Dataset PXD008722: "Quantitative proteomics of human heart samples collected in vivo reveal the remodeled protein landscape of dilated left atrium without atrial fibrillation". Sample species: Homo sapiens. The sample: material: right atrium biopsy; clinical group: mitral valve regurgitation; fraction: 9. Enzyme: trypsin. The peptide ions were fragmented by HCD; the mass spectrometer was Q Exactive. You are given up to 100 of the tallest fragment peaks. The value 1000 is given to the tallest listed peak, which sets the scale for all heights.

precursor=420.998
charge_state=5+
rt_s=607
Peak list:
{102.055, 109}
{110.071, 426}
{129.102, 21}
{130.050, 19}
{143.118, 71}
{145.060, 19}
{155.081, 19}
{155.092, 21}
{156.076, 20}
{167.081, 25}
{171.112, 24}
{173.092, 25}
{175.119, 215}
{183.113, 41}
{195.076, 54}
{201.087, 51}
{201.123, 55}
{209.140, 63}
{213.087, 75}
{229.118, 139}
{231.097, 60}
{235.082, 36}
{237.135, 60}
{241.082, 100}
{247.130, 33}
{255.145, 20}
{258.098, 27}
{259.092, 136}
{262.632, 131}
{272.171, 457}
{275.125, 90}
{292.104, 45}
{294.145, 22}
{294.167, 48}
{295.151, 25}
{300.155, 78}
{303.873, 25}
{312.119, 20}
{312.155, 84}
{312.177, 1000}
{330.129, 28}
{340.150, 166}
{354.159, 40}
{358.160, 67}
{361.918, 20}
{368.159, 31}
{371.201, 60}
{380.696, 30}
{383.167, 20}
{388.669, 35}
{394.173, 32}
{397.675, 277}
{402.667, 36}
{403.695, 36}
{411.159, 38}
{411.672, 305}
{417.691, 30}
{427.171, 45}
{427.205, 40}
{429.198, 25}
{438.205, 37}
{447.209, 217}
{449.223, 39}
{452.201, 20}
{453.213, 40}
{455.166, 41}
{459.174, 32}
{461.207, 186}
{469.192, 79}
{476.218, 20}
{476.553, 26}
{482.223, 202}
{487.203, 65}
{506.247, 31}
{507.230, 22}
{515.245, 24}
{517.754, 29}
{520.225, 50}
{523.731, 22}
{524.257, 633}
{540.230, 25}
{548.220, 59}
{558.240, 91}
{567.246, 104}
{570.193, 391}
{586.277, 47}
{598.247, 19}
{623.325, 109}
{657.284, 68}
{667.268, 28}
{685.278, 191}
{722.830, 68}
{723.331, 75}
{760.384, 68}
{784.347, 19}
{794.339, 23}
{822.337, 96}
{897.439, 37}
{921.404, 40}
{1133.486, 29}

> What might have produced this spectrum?
1. EEVEAVSGEHHHHVPDHR	0.99

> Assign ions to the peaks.
y1 = 175.119, y2 = 312.177, y3 = 427.205, y4 = 524.257, y4²⁺ = 262.632, y5 = 623.325, y6 = 760.384, y6²⁺ = 380.696, y7 = 897.439, y7²⁺ = 449.223, y8²⁺ = 517.754, y9²⁺ = 586.277, y11³⁺ = 453.213, y12²⁺ = 722.830, y12³⁺ = 482.223, y13³⁺ = 515.245, b2 = 259.092, b3 = 358.160, b4 = 487.203, b5 = 558.240, y2-H2O = 294.167, y2-NH3 = 295.151, y4-H2O = 506.247, y4-NH3 = 507.230, b2-H2O = 241.082, b3-H2O = 340.150, b4-H2O = 469.192, b5-H2O = 540.230, a1 = 102.055, a2 = 231.097, AV-CO internal = 143.118, SG internal = 145.060, AV internal = 171.112, EA-CO internal = 173.092, EA internal = 201.087, EV-CO internal = 201.123, HV-CO internal = 209.140, PD internal = 213.087, EV internal = 229.118, HV internal = 237.135, HH-CO internal = 247.130, HH internal = 275.125, VEA internal = 300.155, VPD internal = 312.155, SGEH internal = 411.159, EVEA internal = 429.198, H immonium = 110.071, y12²⁺ M+1 = 723.331

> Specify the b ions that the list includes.
b2, b3, b4 and b5.

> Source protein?
Sarcoplasmic reticulum histidine-rich calcium-binding protein (HRC, P23327), residues 327 to 344.

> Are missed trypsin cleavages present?
Zero.